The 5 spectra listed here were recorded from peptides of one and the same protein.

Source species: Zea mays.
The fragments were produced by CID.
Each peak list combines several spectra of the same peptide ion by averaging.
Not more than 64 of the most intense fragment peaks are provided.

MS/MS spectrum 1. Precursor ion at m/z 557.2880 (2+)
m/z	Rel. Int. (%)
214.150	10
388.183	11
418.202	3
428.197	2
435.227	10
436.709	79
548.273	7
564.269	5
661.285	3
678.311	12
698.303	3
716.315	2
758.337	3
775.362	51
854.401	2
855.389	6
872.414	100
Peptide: QIPPNEPYR [0.99]
Peak annotations:
ion	m/z
a(2)+	214.150
y(6)++	388.183
y(3)-NH3+	418.202
y(7)-NH3++	428.197
y(3)+	435.227
y(7)++	436.709
prec-H2O++	548.273
y(4)+	564.269
y(5)-NH3+	661.285
y(5)+	678.311
int PPNEPY	698.303
y(6)-NH3+	758.337
y(6)+	775.362
y(7)-H2O+	854.401
y(7)-NH3+	855.389
y(7)+	872.414

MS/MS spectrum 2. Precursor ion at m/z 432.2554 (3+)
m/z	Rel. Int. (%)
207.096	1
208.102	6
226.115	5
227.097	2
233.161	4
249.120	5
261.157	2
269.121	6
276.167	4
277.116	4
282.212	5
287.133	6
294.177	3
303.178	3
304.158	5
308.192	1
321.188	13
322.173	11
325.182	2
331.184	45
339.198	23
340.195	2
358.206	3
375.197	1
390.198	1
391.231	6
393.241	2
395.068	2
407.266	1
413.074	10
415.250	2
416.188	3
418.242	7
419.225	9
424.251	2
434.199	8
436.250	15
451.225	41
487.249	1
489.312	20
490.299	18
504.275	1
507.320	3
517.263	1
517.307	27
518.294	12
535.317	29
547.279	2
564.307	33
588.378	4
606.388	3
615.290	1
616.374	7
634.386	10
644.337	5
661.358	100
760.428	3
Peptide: QPLPVVPLFER [0.99]
Peak annotations:
ion	m/z
b(2)-H2O+	208.102
b(2)+	226.115
int LF-CO	233.161
int FE-CO	249.120
int LF	261.157
int FE	277.116
y(2)-NH3+	287.133
y(2)+	304.158
int PLP	308.192
b(3)-H2O+	321.188
b(3)-NH3+	322.173
y(5)++	331.184
b(3)+	339.198
int PLF	358.206
int LFE	390.198
int PVVP	393.241
int PLPV	407.266
b(4)-H2O+	418.242
b(4)-NH3+	419.225
y(3)-NH3+	434.199
b(4)+	436.250
y(3)+	451.225
int PLFE	487.249
a(5)+	507.320
b(5)-H2O+	517.307
b(5)-NH3+	518.294
b(5)+	535.317
y(4)-NH3+	547.279
y(4)+	564.307
a(6)+	606.388
b(6)-H2O+	616.374
b(6)+	634.386
y(5)-NH3+	644.337
y(5)+	661.358
y(6)+	760.428

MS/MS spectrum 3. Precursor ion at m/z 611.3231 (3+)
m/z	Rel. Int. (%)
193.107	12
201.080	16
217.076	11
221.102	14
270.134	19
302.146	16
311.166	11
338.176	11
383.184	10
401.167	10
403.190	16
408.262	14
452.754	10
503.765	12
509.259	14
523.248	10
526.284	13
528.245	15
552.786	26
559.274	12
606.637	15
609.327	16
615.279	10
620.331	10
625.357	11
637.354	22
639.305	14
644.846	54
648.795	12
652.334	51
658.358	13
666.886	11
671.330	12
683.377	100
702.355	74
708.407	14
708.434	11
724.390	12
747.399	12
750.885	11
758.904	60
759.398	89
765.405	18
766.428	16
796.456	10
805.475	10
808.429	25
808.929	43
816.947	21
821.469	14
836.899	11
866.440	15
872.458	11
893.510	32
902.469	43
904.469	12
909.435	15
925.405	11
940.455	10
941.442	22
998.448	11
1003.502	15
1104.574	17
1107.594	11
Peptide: TDVIDAITTHLGIGSYR [0.99]
Peak annotations:
ion	m/z
b(2)+	217.076
y(2)+	338.176
y(10)++	552.786
y(11)++	609.327
b(6)+	615.279
y(12)++	644.846
y(6)+	652.334
y(13)++	702.355
y(7)-H2O+	747.399
y(14)++	758.904
y(14)++ M+1	759.398
y(7)+	765.405
y(15)++	808.429
y(15)++ M+1	808.929
y(8)+	902.469
y(9)+	1003.502
y(10)+	1104.574

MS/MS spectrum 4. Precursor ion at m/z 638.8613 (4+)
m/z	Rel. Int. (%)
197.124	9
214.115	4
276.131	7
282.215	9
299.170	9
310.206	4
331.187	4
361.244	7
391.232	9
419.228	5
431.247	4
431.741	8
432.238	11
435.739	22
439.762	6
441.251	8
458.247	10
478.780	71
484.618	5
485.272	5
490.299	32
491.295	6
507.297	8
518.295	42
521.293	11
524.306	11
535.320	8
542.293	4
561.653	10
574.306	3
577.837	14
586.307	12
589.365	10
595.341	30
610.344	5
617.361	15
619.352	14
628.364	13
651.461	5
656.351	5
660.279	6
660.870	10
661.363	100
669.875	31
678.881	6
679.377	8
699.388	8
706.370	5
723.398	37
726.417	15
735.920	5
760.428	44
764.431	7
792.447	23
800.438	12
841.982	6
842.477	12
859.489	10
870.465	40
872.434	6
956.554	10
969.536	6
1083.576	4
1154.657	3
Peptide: QGLVLRNPYITTLNVFQAYTLK [0.99]
Peak annotations:
ion	m/z
b(3)+	299.170
y(3)+	361.244
b(7)++	391.232
b(8)-NH3++	431.247
y(7)++	435.739
b(8)++	439.762
y(8)++	485.272
b(9)++	521.293
y(4)+	524.306
y(9)++	542.293
b(10)++	577.837
y(5)+	595.341
b(11)-H2O++	619.352
b(11)++	628.364
b(12)-H2O++	669.875
b(12)++	678.881
b(12)++ M+1	679.377
y(6)-NH3+	706.370
y(6)+	723.398
b(13)-H2O++	726.417
b(7)-NH3+	764.431
b(14)++	792.447
b(15)++	841.982
y(7)+	870.465
y(8)+	969.536
y(9)+	1083.576
b(10)+	1154.657

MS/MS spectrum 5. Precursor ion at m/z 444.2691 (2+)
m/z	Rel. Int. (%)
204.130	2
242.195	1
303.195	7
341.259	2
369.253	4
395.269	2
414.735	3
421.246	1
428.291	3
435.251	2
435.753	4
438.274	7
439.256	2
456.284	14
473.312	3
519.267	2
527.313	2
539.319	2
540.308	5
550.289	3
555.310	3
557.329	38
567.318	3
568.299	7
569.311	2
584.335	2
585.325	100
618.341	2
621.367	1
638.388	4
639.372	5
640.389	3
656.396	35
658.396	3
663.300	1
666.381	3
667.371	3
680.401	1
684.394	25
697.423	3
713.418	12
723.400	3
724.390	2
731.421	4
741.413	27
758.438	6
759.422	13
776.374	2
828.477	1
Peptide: RLVSEVGK [0.99]
Peak annotations:
ion	m/z
y(2)+	204.130
a(2)+	242.195
y(3)+	303.195
a(3)+	341.259
b(3)+	369.253
a(4)+	428.291
prec-H2O++	435.251
prec-NH3++	435.753
b(4)-H2O+	438.274
b(4)-NH3+	439.256
b(4)+	456.284
y(5)+	519.267
a(5)+	557.329
b(5)-H2O+	567.318
b(5)-NH3+	568.299
b(5)-NH3+ M+1	569.311
b(5)+	585.325
y(6)+	618.341
a(6)+	656.396
b(6)-H2O+	666.381
b(6)-NH3+	667.371
b(6)+	684.394
y(7)-H2O+	713.418
b(7)-H2O+	723.400
b(7)-NH3+	724.390
y(7)+	731.421
b(7)+	741.413

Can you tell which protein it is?
Phosphoenolpyruvate carboxylase 1 (PEP1, P04711).

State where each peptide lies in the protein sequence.
RLVSEVGK (149-156), QIPPNEPYR (364-372), TDVIDAITTHLGIGSYR (463-479), QPLPVVPLFER (557-567), QGLVLRNPYITTLNVFQAYTLK (889-910).

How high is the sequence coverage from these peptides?
67 of the 970 residues, or 7%.